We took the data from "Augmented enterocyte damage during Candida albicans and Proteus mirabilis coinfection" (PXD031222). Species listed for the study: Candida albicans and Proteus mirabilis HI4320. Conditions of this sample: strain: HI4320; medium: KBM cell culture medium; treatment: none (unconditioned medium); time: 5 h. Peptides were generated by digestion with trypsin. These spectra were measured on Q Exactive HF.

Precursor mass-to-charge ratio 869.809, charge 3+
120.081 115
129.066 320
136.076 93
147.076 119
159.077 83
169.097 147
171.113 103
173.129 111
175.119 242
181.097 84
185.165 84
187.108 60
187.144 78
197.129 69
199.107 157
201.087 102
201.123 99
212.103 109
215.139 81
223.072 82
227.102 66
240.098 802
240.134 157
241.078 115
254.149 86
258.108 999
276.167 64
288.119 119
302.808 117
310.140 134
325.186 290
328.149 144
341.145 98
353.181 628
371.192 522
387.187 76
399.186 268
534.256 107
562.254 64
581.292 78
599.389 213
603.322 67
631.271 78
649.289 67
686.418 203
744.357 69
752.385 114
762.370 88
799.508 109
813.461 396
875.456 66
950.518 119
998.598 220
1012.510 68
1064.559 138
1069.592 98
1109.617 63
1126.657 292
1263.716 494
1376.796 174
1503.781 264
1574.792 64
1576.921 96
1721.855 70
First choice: EQLVPTEAYSLIHQQALSPLLTR (99%)
Molecular formula: C117H191N31O36
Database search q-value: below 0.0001
From protein: TetR-family transcriptional regulator (PMI0619, B4ESV9)
Observed mass: 2606.405 Da
Labelled peaks:
| m/z | ion |
|---|---|
| 258.108 | b2 |
| 240.098 | b2-H2O |
| 353.181 | b3-H2O |
| 371.192 | b3 |
| 1263.716 | y11 |
| 1126.657 | y10 |
| 399.186 | internal PTEA |
| 175.119 | y1 |
| 998.598 | y9 |
| 599.389 | y5 |
| 686.418 | y6 |
| 1376.796 | y12 |
| 199.107 | internal PT |
| 328.149 | internal PTE |
| 310.140 | internal PTE-H2O |
| 241.078 | b2-NH3 |
| 173.129 | internal SL-CO |
| 799.508 | y7 |
| 171.113 | internal PT-CO |
| 201.087 | internal EA |
| 201.123 | internal SL |
| 1069.592 | y19²⁺ |
| 1576.921 | y14 |
| 136.076 | imm. Y |
| 181.097 | internal PT-H2O |
| 215.139 | internal LT |
| 187.144 | internal LT-CO |
| 197.129 | internal VP |
| 562.254 | internal PTEAY |
| 276.167 | y2 |
Another precursor seems to contribute: VSAEMGLTVFAPENVNHPLWIER [z=3] - b2 187.108, b4 387.187, y4 603.322, y6 813.461, y7 950.518, y8 1064.559